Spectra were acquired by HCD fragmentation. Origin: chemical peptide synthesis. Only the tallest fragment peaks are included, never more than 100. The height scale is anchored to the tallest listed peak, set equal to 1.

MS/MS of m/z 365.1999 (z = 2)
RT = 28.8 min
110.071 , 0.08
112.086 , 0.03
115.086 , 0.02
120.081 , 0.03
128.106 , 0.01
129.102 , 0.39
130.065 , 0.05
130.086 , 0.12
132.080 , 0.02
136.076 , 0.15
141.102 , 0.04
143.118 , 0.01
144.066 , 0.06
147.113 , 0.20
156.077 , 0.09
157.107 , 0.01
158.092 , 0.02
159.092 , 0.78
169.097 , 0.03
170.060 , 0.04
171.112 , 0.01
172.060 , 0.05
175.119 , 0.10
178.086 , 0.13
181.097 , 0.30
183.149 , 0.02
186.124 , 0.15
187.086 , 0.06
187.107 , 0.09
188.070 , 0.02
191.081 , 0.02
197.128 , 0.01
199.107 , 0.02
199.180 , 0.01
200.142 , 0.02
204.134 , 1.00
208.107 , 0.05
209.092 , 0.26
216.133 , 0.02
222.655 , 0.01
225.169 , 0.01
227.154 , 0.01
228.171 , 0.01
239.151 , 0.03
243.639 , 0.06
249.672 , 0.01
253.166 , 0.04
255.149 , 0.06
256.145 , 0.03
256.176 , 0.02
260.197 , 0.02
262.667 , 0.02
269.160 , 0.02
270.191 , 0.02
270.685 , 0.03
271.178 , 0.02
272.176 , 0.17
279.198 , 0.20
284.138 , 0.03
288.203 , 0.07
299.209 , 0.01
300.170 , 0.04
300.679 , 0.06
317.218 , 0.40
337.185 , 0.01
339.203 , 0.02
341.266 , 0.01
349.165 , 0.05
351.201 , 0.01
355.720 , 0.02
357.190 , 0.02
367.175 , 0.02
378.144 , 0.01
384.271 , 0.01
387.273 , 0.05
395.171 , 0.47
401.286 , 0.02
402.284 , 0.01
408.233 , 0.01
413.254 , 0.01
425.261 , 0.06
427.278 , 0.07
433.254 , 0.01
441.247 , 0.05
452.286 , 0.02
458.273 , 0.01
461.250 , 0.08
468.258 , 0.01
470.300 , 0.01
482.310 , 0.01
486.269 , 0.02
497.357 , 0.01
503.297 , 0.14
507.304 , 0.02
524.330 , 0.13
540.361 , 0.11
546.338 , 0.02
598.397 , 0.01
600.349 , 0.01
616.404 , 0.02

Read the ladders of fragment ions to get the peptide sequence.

The precursor, m/z 365.1999 with charge state 2+, has neutral mass 728.385 Da.

For the y series, read from the C-terminus and start from water plus a proton (19.018):
y1 147.113: +128.095 = K
y2 204.134: +57.021 = G
y3 317.218: +113.084 = L/I
y4 503.297: +186.079 = W
y5 600.349: +97.052 = P
How far from the last y ion to MH+? 129.04 = E

The peptide EPWLGK is the match, with a theoretical mass of 728.386 Da. Note that the steps do not separate L from I.

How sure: firm, 99%
Fragment ions: y2 204.134, immonium W 159.092, b3-H2O 395.171, y3 317.218, y1-H2O 129.102, b2-H2O 209.092, y1 147.113, int(WL-CO) 272.176, y2-H2O 186.124, y4 503.297, y1-NH3 130.086, y2-NH3 187.107, y4-NH3 2+ 243.639, y5 2+ 300.679, int(WL) 300.170, int(PW-CO) 256.145, int(PW) 284.138, a2 199.107, y4-NH3 486.269, int(WLG) 357.190, y5 600.349, int(LG-CO) 143.118, int(LG) 171.112, y3-H2O 299.209